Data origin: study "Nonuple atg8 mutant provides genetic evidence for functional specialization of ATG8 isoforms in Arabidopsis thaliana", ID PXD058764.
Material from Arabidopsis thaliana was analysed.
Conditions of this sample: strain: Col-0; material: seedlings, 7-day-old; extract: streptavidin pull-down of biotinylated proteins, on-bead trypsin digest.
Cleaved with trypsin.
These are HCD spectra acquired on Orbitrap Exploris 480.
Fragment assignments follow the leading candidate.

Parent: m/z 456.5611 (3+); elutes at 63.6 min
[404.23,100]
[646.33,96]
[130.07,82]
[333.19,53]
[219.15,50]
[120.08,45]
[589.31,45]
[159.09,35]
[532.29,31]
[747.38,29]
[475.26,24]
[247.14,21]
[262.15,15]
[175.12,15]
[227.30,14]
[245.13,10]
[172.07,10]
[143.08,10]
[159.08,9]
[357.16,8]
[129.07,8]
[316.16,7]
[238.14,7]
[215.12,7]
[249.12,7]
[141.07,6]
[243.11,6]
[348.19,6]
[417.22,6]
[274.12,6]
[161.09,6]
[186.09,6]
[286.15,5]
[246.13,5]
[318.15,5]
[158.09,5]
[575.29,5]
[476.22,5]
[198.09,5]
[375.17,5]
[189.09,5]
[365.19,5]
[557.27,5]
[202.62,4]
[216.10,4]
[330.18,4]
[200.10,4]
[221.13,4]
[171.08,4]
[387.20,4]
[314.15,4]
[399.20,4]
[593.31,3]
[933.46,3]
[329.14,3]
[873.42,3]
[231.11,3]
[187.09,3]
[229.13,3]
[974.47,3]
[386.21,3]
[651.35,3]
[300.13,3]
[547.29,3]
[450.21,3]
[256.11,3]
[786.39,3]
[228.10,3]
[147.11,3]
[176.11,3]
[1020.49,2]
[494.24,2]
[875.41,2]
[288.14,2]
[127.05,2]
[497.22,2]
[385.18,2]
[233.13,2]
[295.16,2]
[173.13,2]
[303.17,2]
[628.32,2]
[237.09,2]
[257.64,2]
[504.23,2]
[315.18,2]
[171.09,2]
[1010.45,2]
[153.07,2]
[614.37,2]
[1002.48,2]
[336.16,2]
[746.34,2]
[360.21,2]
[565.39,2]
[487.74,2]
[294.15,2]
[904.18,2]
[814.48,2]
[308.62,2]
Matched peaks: 120.08 Imm-F; 129.07 internal GA; 141.07 internal TG-H2O; 143.08 internal AA; 158.09 y1-NH3; 159.08 internal TG; 159.09 Imm-W; 161.09 internal TS-CO; 171.08 internal TS-H2O; 172.07 internal GGG; 175.12 y1; 186.09 internal GGA; 189.09 internal TS; 198.09 internal TGG-H2O; 200.10 internal GAA; 202.62 y4++; 216.10 internal TGG; 219.15 a2; 221.13 internal FT-CO; 231.11 internal FT-H2O; 238.14 y5++; 243.11 internal GGGA; 245.13 y2-NH3; 246.13 internal SW-CO; 247.14 b2; 249.12 internal FT; 256.11 internal SW-H2O; 257.64 y6-H2O++; 262.15 y2; 274.12 internal SW; 286.15 y7-H2O++; 288.14 internal WT; 295.16 y7++; 315.18 y3-H2O; 316.16 y3-NH3; 318.15 internal FTS-H2O; 330.18 b3-H2O; 333.19 y3; 336.16 internal FTS; 348.19 b3; 357.16 internal TSW-H2O; 365.19 y9-H2O++; 375.17 internal TSW; 386.21 y4-H2O; 387.20 y4-NH3; 404.23 y4; 417.22 b4-H2O; 475.26 y5; 476.22 internal TSWT; 532.29 y6; 589.31 y7; 628.32 y8-H2O; 646.33 y8; 747.38 y9; 875.41 b9-H2O; 933.46 y10; 1002.48 y11-H2O; 1020.49 y11
Top hit: VFTSWTGGGAAASR - very strong, 99%
Modified residues: none; Molecular formula: C60H90N18O19; Monoisotopic mass: 1366.6630 Da; Error: -1.1 ppm; Explained intensity: 79%; Cleavages seen: 12 of 13; Protein: Protease 1 (P15636); Protein's organism: Achromobacter lyticus; Residues the ladder does not order: V1-F2